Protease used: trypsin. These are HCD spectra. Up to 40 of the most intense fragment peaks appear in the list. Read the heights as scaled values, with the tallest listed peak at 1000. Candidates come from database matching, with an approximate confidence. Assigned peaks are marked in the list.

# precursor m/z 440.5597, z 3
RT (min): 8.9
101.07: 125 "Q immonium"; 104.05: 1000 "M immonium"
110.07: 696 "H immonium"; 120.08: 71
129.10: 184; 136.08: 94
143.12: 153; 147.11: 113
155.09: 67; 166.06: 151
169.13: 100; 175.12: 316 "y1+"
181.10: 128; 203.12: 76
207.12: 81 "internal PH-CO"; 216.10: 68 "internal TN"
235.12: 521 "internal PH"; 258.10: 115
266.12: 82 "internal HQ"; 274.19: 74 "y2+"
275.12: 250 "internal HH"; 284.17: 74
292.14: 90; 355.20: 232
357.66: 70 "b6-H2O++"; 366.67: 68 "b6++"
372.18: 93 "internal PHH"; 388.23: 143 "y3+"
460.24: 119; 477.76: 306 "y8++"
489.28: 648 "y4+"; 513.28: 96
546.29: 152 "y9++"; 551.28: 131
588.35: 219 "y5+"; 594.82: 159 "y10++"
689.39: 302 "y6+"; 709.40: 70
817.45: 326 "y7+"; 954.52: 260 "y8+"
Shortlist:
- MPHHQTVTNVR | 0.99
Molecular formula: C55H90N20O16S
Theoretical neutral mass: 1318.6564 Da
Matched intensity: 74%
Bond coverage: 10 of 10
Neutral mass: 1318.657 Da
Order not shown by the fragments: none